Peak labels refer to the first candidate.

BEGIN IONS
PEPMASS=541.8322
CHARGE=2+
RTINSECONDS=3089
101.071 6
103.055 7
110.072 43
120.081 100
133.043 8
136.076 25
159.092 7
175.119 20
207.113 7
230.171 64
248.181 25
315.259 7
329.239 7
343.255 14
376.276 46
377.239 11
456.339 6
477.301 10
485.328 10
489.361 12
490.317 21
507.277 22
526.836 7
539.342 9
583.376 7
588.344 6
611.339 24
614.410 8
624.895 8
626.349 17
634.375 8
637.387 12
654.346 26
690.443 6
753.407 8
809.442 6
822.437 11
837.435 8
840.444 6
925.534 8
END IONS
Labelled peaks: [(175.119, "y1"), (343.255, "b1"), (456.339, "b2"), (614.410, "b4"), (315.259, "a1"), (120.081, "imm(F)"), (230.171, "cleaved tag")]
Best hit: [+229.1629]-LLGTFFR
Est. probability: 90%
Other contenders: none in contention
Modifications: a TMT 6/10/11-plex tag on the N-terminus
Molecular formula: C50[13C]4H84N11[15N]O11
Mass error: +1.1 ppm
Intensity explained: 33%
Protein's organism: Homo sapiens
Neutral mass: 1081.650 Da
Residues whose order the peaks leave open: G3-T4

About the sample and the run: In terms of species, the sample is from Homo sapiens. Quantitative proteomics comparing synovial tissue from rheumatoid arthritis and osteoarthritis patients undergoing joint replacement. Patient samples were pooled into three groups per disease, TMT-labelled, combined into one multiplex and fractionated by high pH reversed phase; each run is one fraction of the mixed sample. Recorded for this sample: run type: fraction series; material: synovial tissue; mixed groups: rheumatoid arthritis pools and osteoarthritis pools; extract: high pH reversed-phase peptide fraction. The sample was digested using trypsin. The instrument in this experiment was Q Exactive; ions were fragmented by HCD.